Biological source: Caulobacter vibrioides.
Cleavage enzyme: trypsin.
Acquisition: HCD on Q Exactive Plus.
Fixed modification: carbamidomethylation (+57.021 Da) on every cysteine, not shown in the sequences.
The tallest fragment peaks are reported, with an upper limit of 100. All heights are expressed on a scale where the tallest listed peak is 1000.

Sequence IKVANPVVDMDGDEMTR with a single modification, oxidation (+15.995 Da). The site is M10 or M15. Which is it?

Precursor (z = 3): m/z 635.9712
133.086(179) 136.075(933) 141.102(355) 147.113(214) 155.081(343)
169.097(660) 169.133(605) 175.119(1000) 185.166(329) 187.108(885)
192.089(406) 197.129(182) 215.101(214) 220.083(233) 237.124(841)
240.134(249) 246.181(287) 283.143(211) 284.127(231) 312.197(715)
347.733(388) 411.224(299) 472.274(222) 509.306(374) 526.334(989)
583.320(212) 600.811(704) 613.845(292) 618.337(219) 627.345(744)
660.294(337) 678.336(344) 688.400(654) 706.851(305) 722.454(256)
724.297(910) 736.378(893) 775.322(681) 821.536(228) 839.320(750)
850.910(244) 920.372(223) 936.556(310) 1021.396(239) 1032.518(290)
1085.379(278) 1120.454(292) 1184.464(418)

Take y6 at 724.297 and y7 at 839.320: this evidence fits M15 and not M10. So it is M15: IKVANPVVDMDGDEM(+15.99)TR.

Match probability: 99%
Marked peaks: y1 +R 175.119; y6 724.297; y7 +D 839.320; y9 +DM 1085.379; y10 +V 1184.464; b5 526.334; b6^2 +P 312.197; b7 +V 722.454; b8 +V 821.536; b9 +D 936.556; y6-CH4SO 660.294; y7-CH4SO 775.322; y10-CH4SO 1120.454; b5-NH3 509.306; internal-PVVD 411.224